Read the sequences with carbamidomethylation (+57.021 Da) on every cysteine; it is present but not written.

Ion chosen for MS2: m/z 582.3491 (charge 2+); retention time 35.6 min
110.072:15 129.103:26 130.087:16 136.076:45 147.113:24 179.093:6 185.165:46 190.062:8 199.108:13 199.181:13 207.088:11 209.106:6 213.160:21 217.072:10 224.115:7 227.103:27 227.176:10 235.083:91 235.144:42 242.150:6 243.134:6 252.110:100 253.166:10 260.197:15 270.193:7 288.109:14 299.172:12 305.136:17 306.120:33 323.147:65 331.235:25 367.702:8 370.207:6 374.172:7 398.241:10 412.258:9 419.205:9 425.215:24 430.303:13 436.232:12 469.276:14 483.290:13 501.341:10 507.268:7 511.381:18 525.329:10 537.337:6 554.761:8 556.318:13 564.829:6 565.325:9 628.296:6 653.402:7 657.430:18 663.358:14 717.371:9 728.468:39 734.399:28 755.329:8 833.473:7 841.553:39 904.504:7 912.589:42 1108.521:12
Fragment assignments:
mz,ion
252.110,b2+
235.083,b2-NH3+
323.147,b3+
912.589,y10+
728.468,y8+
841.553,y9+
306.120,b3-NH3+
734.399,b8+
129.103,y1-H2O+
331.235,y3+
147.113,y1+
657.430,y7+
305.136,b3-H2O+
130.087,y1-NH3+
260.197,y2+
110.072,H immonium
663.358,b7+
430.303,y4+
436.232,b4+
299.172,internal-AGVA
501.341,y5+
525.329,y11++
717.371,b8-NH3+
419.205,b4-NH3+
367.702,b8++
507.268,b5+
224.115,a2+
904.504,b10+
833.473,b9+
209.106,internal-HA
242.150,internal-IAG
Assignment: NHAIAGVAVALK
Match confidence: confident
Other contenders: none found
Elemental formula: C52H90N16O14; Calculated mass: 1162.6822 Da; Error: +1.2 ppm; Explained intensity: 61%; From protein: Serine hydroxymethyltransferase, cytosolic (SHMT1, P34896); Position in protein: 306-317; Organism: Homo sapiens; Precursor neutral mass: 1162.684 Da

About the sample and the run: Species of origin: Homo sapiens. The peptide ions were fragmented by HCD.